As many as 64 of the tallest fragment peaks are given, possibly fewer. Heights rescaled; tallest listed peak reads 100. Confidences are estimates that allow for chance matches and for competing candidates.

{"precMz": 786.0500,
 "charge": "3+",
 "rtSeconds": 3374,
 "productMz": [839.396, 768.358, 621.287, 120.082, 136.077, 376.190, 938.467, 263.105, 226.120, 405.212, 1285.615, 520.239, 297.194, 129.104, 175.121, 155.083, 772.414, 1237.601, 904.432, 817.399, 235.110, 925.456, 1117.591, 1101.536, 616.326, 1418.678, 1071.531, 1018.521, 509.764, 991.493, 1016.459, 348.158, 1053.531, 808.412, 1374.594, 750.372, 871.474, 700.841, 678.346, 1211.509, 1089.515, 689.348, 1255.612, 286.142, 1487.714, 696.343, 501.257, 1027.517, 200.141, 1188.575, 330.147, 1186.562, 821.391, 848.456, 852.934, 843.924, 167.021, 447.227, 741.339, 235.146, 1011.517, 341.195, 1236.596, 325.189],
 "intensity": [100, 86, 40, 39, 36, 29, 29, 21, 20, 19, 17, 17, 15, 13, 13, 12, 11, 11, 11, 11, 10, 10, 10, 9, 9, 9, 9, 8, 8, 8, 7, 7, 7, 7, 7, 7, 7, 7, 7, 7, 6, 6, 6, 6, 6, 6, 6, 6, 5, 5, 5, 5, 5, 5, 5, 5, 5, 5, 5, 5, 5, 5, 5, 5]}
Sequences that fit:
1) LANDQGNRTTPSYVAFTDTER [low, 50%]
2) IANDQGNRTTPSYVAFTDTER [low, 50%]
I/L variants: identical fragment masses.
Fragment ions, taking the likeliest candidate:
175.121,y1
405.212,y3
520.239,y4
621.287,y5
768.358,y6
839.396,y7
938.467,y8
1101.536,y9
1285.615,y11
1487.714,y13
1071.531,b10
1255.612,b12
1418.678,b13
821.391,y7-H2O
1237.601,b12-H2O
700.841,b13-H2O(2+)
750.372,b14-H2O(2+)
286.142,int(TPS)
330.147,int(PSY-H2O)
348.158,int(PSY)
447.227,int(PSYV)
120.082,F immonium
136.077,Y immonium

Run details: The sample was sourced from Homo sapiens. Fragmentation: HCD.